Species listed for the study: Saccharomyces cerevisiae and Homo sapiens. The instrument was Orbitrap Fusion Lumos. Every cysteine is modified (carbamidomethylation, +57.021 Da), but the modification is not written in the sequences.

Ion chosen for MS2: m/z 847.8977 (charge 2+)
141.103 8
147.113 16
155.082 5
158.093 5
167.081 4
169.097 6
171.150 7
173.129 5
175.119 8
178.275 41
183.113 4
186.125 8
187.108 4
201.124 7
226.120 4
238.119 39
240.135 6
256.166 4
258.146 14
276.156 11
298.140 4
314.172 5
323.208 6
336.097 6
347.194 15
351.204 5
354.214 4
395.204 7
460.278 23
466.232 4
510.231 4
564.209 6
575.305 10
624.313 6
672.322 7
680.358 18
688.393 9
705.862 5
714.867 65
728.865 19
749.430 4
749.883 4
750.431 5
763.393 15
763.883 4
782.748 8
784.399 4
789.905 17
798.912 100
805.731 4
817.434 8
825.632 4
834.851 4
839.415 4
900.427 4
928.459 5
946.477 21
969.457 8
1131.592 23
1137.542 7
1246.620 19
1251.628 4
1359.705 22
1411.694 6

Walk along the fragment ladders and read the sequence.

Charge 2+ and m/z 847.8977 put the neutral mass of the precursor at 1693.781 Da.

Stepping through the y ions from the C-terminus, beginning from water plus a proton (19.018):
y1 147.113: +128.095 = K
y2 276.156: +129.043 = E
y3 347.194: +71.038 = A
y4 460.278: +113.084 = L/I
y5 575.305: +115.027 = D
y6 688.393: +113.088 = L/I
y7 817.434: +129.041 = E
y8 946.477: +129.043 = E
y10 1131.592: +185.115 = a gap, perhaps G + K
y11 1246.620: +115.028 = D
y12 1359.705: +113.085 = L/I
Difference between MH+ and the last y ion: 335.08 = an unread stretch

Starting from a proton (1.007), the b series reads from the N-terminus:
b2 169.097: +168.090 = a gap, perhaps A + P
b3 336.097: +167.000 = S(+79.97)
b5 564.209: +228.112 = a gap, perhaps D + L/I, or E + V, or M + P

Putting the steps together: [gap 168.090]S(+79.97)LD[gap 185.115]EELDLAEK. This is not a full sequence. Any L could be I.

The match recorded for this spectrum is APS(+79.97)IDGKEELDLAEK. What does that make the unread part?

168.090: AP, 168.090 by calculation
185.115: GK, 185.116 by calculation
Total: 1693.781 Da calculated, 1693.781 Da from the precursor.

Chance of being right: 0.99
Interpreted peaks:
m/z 141.103: a2
m/z 147.113: y1
m/z 169.097: b2
m/z 186.125: internal-GK
m/z 238.119: b3-98
m/z 258.146: y2-18
m/z 276.156: y2
m/z 314.172: internal-LAE
m/z 336.097: b3
m/z 347.194: y3
m/z 351.204: b4-98
m/z 460.278: y4
m/z 466.232: b5-98
m/z 564.209: b5
m/z 575.305: y5
m/z 680.358: y12(2+)
m/z 688.393: y6
m/z 714.867: y13-98(2+)
m/z 763.393: y14-98(2+)
m/z 763.883: y14-98(2+) isotope
m/z 798.912: precursor-98(2+)
m/z 817.434: y7
m/z 928.459: y8-18
m/z 946.477: y8
m/z 1131.592: y10
m/z 1137.542: b11-98
m/z 1246.620: y11
m/z 1359.705: y12